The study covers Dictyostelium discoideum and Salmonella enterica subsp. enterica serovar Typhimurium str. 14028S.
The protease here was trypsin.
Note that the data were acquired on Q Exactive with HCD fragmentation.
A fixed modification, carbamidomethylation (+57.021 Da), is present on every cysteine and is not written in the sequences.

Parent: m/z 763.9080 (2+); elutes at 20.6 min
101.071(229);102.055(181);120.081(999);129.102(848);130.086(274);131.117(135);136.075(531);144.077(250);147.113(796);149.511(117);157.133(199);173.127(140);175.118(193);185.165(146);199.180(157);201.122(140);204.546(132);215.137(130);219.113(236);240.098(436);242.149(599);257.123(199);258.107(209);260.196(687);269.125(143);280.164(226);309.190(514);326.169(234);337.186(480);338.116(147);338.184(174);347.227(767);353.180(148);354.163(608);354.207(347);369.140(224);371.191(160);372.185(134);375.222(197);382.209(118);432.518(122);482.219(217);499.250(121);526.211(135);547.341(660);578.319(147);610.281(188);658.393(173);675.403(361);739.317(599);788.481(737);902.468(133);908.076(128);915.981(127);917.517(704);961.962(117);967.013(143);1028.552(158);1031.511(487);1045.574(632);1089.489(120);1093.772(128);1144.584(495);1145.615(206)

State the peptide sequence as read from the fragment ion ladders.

Neutral mass 1525.801 Da (precursor m/z 763.9080, 2+).

y series, read from the C-terminus, beginning at water plus a proton (19.018):
y1 147.113: +128.095 = K
y2 260.196: +113.083 = L/I
y3 347.227: +87.031 = S
y5 547.341: +200.114 = a gap (could be L/I + S, or T + V, in either order)
y6 675.403: +128.062 = Q
y7 788.481: +113.078 = L/I
y8 917.517: +129.036 = E
y9 1045.574: +128.057 = Q
Mass difference, last y ion to MH+: 481.23 = unidentified residues

b ladder as read from the N-terminus, with a proton (1.007) as the base:
b(n) 354.163: +353.156 = unidentified residues
b(n) 482.219: +128.056 = Q
b(n) 610.281: +128.062 = Q
b(n) 739.317: +129.036 = E

Sequence with mass gaps: [gap 353.156]QQELQ[gap 200.114]SLK. L = Leu or Ile.

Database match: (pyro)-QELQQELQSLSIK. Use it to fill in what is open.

- (pyro)-QEL: calculated 353.159, observed 353.156
- SL: calculated 200.116, observed 200.114
The peptide's calculated mass is 1525.799 Da.

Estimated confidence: firm
Assignments:
imm Q 101.071
imm E 102.055
y1-18 129.102
y1-17 130.086
y1 147.113
y2 260.196
a3 326.169
y3 347.227
internal-ELQ-18 353.180
b3 354.163
internal-ELQ 371.191
b4 482.219
internal-ELQQ 499.250
y5 547.341
y10-18^2 578.319
b5 610.281
y6 675.403
b6 739.317
y7 788.481
y8 917.517
y9-17 1028.552
y9 1045.574